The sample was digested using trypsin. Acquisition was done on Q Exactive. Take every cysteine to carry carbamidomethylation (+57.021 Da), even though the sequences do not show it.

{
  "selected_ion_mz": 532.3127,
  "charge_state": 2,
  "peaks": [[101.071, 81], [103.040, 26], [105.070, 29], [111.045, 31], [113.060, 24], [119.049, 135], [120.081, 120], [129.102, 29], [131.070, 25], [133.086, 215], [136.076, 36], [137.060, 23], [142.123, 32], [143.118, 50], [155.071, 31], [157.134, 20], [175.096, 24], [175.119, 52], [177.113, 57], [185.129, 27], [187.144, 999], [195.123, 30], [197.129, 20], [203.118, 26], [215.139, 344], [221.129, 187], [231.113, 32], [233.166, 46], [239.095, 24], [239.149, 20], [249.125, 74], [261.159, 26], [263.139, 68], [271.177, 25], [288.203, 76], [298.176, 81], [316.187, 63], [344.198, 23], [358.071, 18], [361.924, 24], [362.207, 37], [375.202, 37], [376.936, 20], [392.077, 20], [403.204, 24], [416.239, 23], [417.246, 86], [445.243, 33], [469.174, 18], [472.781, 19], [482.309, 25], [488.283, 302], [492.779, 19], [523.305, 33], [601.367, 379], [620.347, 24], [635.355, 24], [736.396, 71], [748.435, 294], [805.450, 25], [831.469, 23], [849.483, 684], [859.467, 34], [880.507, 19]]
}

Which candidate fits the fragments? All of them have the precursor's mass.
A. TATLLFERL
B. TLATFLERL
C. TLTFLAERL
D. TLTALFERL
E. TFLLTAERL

Option: C; peptide: TLTFLAERL.

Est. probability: 0.99
Fragment matches:
immonium F 120.081
LA-CO internal 157.134
LA internal 185.129
a2 187.144
b2-H2O 197.129
b2 215.139
TF-CO internal 221.129
TF-H2O internal 231.113
FL-CO internal 233.166
TF internal 249.125
FL internal 261.159
y2-NH3 271.177
y2 288.203
b3-H2O 298.176
b3 316.187
LTF-H2O internal 344.198
LTF internal 362.207
y7-H2O²⁺ 416.239
y3 417.246
b4-H2O 445.243
y8-H2O²⁺ 472.781
y4 488.283
prec-H2O²⁺ 523.305
y5 601.367
y6 748.435
y7-H2O 831.469
y7 849.483